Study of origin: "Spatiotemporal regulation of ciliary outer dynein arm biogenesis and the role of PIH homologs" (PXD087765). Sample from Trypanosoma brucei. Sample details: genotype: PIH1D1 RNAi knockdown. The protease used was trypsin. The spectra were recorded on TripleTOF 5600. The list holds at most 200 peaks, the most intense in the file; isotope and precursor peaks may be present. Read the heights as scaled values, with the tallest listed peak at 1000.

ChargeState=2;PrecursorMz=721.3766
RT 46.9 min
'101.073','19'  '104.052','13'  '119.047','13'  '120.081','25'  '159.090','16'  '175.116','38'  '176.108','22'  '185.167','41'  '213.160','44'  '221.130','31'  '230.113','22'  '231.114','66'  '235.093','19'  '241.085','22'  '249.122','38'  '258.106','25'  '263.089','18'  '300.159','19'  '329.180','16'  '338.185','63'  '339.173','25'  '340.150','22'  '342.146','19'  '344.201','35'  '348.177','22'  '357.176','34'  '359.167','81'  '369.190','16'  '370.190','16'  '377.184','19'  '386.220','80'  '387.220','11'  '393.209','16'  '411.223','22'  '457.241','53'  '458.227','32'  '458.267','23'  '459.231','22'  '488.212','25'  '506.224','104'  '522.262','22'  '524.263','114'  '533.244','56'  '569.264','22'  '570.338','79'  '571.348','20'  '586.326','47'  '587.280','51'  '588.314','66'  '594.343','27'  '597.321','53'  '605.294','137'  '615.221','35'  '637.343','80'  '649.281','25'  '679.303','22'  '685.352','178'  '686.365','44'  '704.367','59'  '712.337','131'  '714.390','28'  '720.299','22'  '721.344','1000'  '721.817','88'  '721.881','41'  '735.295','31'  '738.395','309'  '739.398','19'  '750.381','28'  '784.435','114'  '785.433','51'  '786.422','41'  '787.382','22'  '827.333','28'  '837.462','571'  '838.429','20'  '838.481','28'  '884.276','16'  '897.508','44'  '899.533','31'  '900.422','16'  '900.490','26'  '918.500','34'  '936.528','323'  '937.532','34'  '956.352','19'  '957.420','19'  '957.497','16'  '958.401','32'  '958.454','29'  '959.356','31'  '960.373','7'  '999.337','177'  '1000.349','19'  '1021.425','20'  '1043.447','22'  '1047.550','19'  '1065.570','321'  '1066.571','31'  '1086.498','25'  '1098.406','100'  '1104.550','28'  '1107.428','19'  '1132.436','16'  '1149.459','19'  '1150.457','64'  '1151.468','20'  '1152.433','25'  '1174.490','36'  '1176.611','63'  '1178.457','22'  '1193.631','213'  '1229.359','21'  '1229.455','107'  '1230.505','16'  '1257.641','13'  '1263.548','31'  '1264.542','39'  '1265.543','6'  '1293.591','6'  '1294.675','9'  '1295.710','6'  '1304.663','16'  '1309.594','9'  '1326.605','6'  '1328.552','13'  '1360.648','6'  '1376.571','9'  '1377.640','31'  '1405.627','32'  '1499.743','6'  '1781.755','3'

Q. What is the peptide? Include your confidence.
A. FTQEVVTLWYR 99%

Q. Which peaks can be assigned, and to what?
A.
mz,ion
101.07,immonium Q
120.08,immonium F
159.09,immonium W
175.12,y1+
221.13,a2+
230.11,int(TQ)
231.11,b2-H2O+
249.12,b2+
258.11,int(QE)
338.19,y2+
357.18,int(QEV)
359.17,b3-H2O+
377.18,b3+
458.23,int(TQEV)
488.21,b4-H2O+
506.22,b4+
524.26,y3+
587.28,b5-H2O+
588.31,y9-H2O++
597.32,y9++
605.29,b5+
637.34,y4+
686.37,b6-H2O+
704.37,b6+
738.40,y5+
739.40,y5+ M+1
787.38,b7-H2O+
837.46,y6+
900.49,b8-H2O+
918.50,b8+
936.53,y7+
937.53,y7+ M+1
1047.55,y8-H2O+
1065.57,y8+
1066.57,y8+ M+1
1104.55,b9+
1176.61,y9-NH3+
1193.63,y9+
1294.68,y10+

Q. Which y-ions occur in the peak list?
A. y1, y2, y3, y4, y5, y6, y7, y8, y9 and y10.

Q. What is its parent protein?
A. Cell division control protein 2 homolog 1 (CRK1, P38973), residues 159 to 169.

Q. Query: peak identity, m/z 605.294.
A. The m/z 605.294 peak is b5+, meaning the first 5 residues (FTQEV), charge 1+.

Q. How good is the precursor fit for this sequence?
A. The mass error is -1.0 ppm, as the calculated m/z is 721.3774.